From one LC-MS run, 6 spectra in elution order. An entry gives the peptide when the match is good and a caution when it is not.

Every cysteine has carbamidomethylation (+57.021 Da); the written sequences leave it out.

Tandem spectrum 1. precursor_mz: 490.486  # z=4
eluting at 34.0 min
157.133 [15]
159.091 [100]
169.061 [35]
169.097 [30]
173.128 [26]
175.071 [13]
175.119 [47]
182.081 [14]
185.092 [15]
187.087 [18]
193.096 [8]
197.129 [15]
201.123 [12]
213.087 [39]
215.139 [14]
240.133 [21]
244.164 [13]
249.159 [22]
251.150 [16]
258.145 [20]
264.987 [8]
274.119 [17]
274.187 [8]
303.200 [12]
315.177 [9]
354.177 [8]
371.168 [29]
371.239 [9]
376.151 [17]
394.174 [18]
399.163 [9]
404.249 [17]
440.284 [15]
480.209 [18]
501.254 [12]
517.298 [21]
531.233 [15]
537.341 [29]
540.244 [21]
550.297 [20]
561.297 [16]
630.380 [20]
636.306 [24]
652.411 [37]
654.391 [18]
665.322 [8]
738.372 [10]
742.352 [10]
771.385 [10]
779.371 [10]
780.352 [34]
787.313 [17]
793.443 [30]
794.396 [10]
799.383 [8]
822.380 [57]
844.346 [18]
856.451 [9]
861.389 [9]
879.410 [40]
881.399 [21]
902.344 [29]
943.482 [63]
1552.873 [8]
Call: ANPAPDYTWSSDHLKEK (90%)
Neutral mass: 1957.915 Da
Fragment matches: 404.249 is y3, 654.391 is y5, 856.451 is y7, 943.482 is y8, 354.177 is b4, 258.145 is y2-H2O, 169.061 is b2-NH3, 376.151 is int. PDY, 159.091 is imm(W)

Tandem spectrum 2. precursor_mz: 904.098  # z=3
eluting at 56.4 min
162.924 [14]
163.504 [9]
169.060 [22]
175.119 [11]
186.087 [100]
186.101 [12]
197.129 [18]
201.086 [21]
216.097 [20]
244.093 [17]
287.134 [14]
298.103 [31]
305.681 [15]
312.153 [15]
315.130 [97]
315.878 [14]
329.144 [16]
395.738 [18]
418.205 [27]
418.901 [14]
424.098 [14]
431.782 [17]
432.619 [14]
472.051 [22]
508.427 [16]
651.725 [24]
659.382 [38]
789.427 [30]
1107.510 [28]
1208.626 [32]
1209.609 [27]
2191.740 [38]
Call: ANEIAEQLESTNSDYEKEKLNER (90%)
Neutral mass: 2709.272 Da
Fragment matches: 175.119 is y1, 418.205 is y3, 659.382 is y5, 1208.626 is y9, 186.087 is b2, 315.130 is b3, 169.060 is b2-NH3, 298.103 is b3-NH3, 287.134 is a3, 201.086 is int. AE, 216.097 is int. TN, 244.093 is int. NE, 329.144 is int. AEQ

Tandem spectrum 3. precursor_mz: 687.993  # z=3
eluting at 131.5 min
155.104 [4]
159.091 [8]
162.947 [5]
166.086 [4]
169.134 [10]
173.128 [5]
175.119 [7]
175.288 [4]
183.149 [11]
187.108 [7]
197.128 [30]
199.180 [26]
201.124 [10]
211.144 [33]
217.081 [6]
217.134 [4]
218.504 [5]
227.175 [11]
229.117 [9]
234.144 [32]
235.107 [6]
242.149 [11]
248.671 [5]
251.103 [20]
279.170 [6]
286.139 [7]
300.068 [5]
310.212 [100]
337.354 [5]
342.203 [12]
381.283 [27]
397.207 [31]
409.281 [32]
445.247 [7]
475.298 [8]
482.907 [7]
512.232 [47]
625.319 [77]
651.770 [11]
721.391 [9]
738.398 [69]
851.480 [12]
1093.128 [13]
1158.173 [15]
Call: FSLQMTTDDGDILLDYSK (90%)
Neutral mass: 2060.957 Da
Fragment matches: 234.144 is y2, 397.207 is y3, 512.232 is y4, 625.319 is y5, 738.398 is y6, 851.480 is y7, 235.107 is b2, 286.139 is int. GDI, 342.203 is int. DIL

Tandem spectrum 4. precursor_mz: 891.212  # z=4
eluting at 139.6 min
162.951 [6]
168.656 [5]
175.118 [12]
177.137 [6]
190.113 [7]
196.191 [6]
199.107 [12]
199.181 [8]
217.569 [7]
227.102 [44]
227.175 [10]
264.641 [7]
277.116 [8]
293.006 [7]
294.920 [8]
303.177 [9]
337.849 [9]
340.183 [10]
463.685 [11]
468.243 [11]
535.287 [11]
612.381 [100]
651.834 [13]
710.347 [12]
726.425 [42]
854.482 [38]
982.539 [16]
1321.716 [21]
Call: FKKLDLDNSGSLSVEEFMSLPELQQNPLVQR (60%)
Neutral mass: 3560.819 Da
Fragment matches: 175.118 is y1, 303.177 is y2, 612.381 is y5, 726.425 is y6, 854.482 is y7, 982.539 is y8, 1321.716 is y11, 199.107 is int. PE-CO, 227.102 is int. PE, 277.116 is int. EF, 340.183 is int. LPE, 468.243 is int. PELQ, 710.347 is int. PELQQN

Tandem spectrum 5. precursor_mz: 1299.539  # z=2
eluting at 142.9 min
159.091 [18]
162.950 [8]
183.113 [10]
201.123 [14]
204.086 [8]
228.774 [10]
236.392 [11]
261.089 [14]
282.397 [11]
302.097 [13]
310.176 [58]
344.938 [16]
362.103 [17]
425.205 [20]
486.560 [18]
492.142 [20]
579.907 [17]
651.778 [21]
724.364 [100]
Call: VTMDDAFMESCDEETLWLDYK (60%)
Neutral mass: 2597.063 Da
Fragment matches: 310.176 is y2, 425.205 is y3, 724.364 is y5, 201.123 is b2, 183.113 is b2-H2O, 261.089 is int. ME, 302.097 is int. DDA, 362.103 is int. MDD, 492.142 is int. ESCD, 159.091 is imm(W)

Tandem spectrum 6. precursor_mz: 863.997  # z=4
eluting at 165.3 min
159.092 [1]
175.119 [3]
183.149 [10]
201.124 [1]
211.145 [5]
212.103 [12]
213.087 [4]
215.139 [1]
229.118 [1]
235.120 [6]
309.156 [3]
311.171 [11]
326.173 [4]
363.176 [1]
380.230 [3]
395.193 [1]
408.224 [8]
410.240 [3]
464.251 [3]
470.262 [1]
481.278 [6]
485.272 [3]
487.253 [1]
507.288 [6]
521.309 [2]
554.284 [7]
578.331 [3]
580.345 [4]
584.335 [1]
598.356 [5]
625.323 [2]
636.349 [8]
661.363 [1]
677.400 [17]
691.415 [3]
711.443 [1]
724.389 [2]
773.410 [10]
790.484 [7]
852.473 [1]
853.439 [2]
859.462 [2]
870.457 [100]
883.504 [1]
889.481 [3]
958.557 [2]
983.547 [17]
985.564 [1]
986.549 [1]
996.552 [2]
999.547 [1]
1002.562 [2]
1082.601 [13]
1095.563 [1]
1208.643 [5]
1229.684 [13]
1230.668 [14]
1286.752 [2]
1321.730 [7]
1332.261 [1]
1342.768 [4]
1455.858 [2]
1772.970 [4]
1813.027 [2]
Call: LPPNVVAVPDLLDAVKGADILIFVIPHQFVSR (90%)
Neutral mass: 3451.959 Da
Fragment matches: 175.119 is y1, 636.349 is y5, 773.410 is y6, 870.457 is y7, 983.547 is y8, 1082.601 is y9, 1229.684 is y10, 1342.768 is y11, 1455.858 is y12, 1332.261 is y24 2+, 211.145 is b2, 521.309 is b5, 691.415 is b7, 790.484 is b8, 1002.562 is b10, 853.439 is y7-NH3, 183.149 is a2, 201.124 is int. DL-CO, 212.103 is int. PN, 213.087 is int. PD, 229.118 is int. DL, 235.120 is int. PH, 309.156 is int. PPN, 311.171 is int. PNV, 326.173 is int. PDL, 363.176 is int. PHQ, 408.224 is int. PPNV, 410.240 is int. PNVV, 481.278 is int. PNVVA, 554.284 is int. PDLLD, 578.331 is int. PPNVVA, 580.345 is int. PNVVAV, 625.323 is int. PDLLDA

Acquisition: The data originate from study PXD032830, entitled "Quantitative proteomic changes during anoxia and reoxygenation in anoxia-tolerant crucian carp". Enzyme used for proteolysis: trypsin. MS/MS acquired on Q Exactive.